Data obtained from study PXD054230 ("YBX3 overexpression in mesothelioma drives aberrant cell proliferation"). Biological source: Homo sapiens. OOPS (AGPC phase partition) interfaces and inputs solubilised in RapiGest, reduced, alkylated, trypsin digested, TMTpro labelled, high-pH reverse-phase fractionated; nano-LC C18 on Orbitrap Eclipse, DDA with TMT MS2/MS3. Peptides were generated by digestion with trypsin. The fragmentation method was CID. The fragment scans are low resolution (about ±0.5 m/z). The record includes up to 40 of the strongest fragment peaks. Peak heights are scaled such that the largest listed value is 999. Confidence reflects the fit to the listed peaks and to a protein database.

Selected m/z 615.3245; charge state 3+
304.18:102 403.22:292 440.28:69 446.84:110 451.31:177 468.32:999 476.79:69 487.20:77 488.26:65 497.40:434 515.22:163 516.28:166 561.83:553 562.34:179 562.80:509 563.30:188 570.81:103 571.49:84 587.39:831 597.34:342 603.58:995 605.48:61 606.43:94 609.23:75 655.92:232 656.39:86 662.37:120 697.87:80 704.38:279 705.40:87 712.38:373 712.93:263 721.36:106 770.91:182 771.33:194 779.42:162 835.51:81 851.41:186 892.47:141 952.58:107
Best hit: (+304.21)-ETEDITFSTLVER - 0.99
Modifications: a TMTpro tag on the N-terminus
Molecular formula: C74[13C]7H131N17[15N]2O29
Cleavages seen: 8 of 12
Neutral mass: 1842.952 Da
Order not fixed by the main ion series: E1-D4, S8-T9
Peak assignments:
- 304.18: y2
- 403.22: y3
- 516.28: y4
- 704.38: y6
- 851.41: y7
- 952.58: y8
- 476.79: y8++
- 779.42: b4
- 892.47: b5
- 446.84: b5++
- 497.40: b6++
- 570.81: b7++
- 721.36: b10++
- 770.91: b11++
- 835.51: b12++
- 561.83: b7-H2O++
- 605.48: b8-H2O++
- 712.38: b10-H2O++
- 609.23: precursor-H2O+++
- 705.40: y6 13C